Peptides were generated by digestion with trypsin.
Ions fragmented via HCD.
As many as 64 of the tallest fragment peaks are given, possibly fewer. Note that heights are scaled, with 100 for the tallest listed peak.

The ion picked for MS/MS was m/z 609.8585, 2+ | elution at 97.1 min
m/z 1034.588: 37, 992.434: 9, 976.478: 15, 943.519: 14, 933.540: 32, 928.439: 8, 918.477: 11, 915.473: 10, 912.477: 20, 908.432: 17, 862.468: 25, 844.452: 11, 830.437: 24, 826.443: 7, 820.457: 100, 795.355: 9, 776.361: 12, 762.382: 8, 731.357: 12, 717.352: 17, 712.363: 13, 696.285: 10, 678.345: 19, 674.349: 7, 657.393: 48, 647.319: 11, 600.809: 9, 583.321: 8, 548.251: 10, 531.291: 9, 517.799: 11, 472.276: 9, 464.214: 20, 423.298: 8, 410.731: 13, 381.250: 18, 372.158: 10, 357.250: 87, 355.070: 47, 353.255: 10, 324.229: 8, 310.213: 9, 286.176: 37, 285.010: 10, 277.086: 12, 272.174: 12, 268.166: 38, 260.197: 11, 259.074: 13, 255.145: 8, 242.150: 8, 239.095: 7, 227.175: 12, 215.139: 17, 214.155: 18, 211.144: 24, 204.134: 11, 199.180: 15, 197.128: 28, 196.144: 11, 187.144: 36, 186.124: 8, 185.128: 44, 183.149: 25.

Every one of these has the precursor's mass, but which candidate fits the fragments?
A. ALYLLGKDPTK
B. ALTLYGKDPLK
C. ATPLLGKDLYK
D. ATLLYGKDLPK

Final answer: B, ALTLYGKDPLK. Match counts for b and y ions: 3 for A, 12 for B, 0 for C and 8 for D.

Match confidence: 99%
What each peak is: int. PL-28 = 183.15, b2 = 185.13, int. GK = 186.12, int. LT-28 = 187.14, int. LT-18 = 197.13, int. PL = 211.14, int. LT = 215.14, y2 = 260.20, b3-18 = 268.17, b3 = 286.18, y3 = 357.25, b4-18 = 381.25, y7^2+ = 410.73, int. YGKD = 464.21, y4 = 472.28, y9^2+ = 517.80, y6 = 657.39, y7 = 820.46, b8-18 = 844.45, b8 = 862.47, y8 = 933.54, y9 = 1034.59
Further peaks fit a co-eluting peptide: QLSLEVEM[Oxidation]PR (2+), giving b2 = 242.15, y2 = 272.17, y4 = 548.25, y5 = 647.32, y6 = 776.36, y8 = 976.48